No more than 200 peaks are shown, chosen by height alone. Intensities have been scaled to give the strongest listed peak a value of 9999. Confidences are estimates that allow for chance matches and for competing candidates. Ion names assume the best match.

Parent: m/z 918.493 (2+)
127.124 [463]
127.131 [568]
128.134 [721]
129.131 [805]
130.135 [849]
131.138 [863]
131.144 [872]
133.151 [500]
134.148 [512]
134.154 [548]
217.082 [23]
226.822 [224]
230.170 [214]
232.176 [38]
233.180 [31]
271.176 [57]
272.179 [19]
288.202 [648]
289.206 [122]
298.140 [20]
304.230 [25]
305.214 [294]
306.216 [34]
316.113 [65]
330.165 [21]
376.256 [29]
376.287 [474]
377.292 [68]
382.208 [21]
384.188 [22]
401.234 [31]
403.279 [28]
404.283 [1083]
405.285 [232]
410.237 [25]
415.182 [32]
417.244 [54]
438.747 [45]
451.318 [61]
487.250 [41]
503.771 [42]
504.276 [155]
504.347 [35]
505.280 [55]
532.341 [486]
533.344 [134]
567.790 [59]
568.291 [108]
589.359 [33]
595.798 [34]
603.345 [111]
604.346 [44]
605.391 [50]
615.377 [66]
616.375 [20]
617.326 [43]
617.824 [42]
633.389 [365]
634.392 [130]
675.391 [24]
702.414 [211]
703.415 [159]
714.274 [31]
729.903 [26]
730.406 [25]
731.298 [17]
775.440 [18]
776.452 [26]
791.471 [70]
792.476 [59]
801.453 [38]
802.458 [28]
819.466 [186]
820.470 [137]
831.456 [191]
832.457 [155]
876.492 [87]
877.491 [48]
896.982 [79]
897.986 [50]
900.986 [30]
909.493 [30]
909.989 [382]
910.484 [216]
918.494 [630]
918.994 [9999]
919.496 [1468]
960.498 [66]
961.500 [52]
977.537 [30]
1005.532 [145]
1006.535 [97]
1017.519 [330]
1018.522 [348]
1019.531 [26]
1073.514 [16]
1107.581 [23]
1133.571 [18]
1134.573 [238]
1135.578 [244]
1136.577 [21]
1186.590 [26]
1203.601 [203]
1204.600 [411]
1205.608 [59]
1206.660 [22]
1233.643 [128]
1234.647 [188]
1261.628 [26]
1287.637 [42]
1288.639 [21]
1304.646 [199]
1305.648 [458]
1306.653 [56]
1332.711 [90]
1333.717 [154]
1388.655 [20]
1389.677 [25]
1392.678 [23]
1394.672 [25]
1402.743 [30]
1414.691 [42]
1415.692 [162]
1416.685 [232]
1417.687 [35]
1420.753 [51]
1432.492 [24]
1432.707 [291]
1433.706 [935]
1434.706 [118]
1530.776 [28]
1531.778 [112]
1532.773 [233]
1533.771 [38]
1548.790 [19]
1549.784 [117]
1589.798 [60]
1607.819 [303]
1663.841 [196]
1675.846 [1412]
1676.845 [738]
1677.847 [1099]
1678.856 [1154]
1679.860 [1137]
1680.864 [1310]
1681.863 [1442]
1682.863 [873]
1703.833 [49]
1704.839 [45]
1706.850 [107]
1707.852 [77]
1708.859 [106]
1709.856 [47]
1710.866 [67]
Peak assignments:
* 127.124 = reporter ion
* 127.131 = reporter ion
* 128.134 = reporter ion
* 129.131 = reporter ion
* 130.135 = reporter ion
* 131.138 = reporter ion
* 131.144 = reporter ion
* 133.151 = reporter ion
* 134.148 = reporter ion
* 134.154 = reporter ion
* 217.082 = internal-SE
* 271.176 = y2-NH3
* 272.179 = y2-NH3 isotope
* 288.202 = y2
* 289.206 = y2 isotope
* 305.214 = tag ion
* 306.216 = tag ion isotope
* 316.113 = internal-GEE
* 330.165 = internal-SEI
* 376.287 = a1
* 377.292 = a1 isotope
* 404.283 = b1
* 405.285 = b1 isotope
* 415.182 = internal-GEEV
* 417.244 = y3
* 487.250 = y4-NH3
* 504.276 = y4
* 504.347 = a2
* 505.280 = y4 isotope
* 532.341 = b2
* 533.344 = b2 isotope
* 603.345 = y5
* 604.346 = y5 isotope
* 605.391 = a3
* 615.377 = b3-H2O
* 616.375 = b3-H2O isotope
* 633.389 = b3
* 634.392 = b3 isotope
* 702.414 = y6
* 703.415 = y6 isotope
* 791.471 = a4
* 792.476 = a4 isotope
* 801.453 = b4-H2O
* 802.458 = b4-H2O isotope
* 819.466 = b4
* 820.470 = b4 isotope
* 831.456 = y7
* 832.457 = y7 isotope
* 876.492 = b5
* 877.491 = b5 isotope
* 909.493 = precursor-H2O++
* 909.989 = precursor-NH3++
* 910.484 = precursor-NH3++ isotope
* 918.494 = precursor++
* 960.498 = y8
* 961.500 = y8 isotope
* 977.537 = a6
* 1005.532 = b6
* 1006.535 = b6 isotope
* 1017.519 = y9
* 1018.522 = y9 isotope
* 1019.531 = y9 2nd isotope
* 1134.573 = b7
* 1135.578 = b7 isotope
* 1136.577 = b7 2nd isotope
* 1203.601 = y10
* 1233.643 = b8
* 1234.647 = b8 isotope
* 1304.646 = y11
* 1332.711 = b9
* 1414.691 = y12-H2O
* 1432.707 = y12
* 1530.776 = b11-H2O
* 1548.790 = b11
Candidate: (+304.21)-VQTWGEEVVSEIR
ID confidence: 99%
Modified residues: a TMTpro tag on the N-terminus
Molecular formula: C75[13C]7H131N19[15N]2O26
Calculated monoisotopic mass: 1834.9750 Da
Explained intensity: 39%
Bonds covered: 11 of 12
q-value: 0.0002
Protein match: Protein translocase subunit SecE (secE, Q6MJ01)
Position in protein: 69-81
Taxon: Bdellovibrio bacteriovorus
Observed mass: 1834.971 Da
Order not shown by the fragments: I12-R13

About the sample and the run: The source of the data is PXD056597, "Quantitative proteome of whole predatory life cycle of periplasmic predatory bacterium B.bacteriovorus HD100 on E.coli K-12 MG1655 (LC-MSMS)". Sample organism: Bdellovibrio bacteriovorus HD100. Recorded for this sample: strain: HD100 and K-12 MG1655; material: cell pellet; genotype: wild type; medium: Ca/HEPES buffer. Protease for the digest: trypsin. Spectrometer: Orbitrap Fusion Lumos.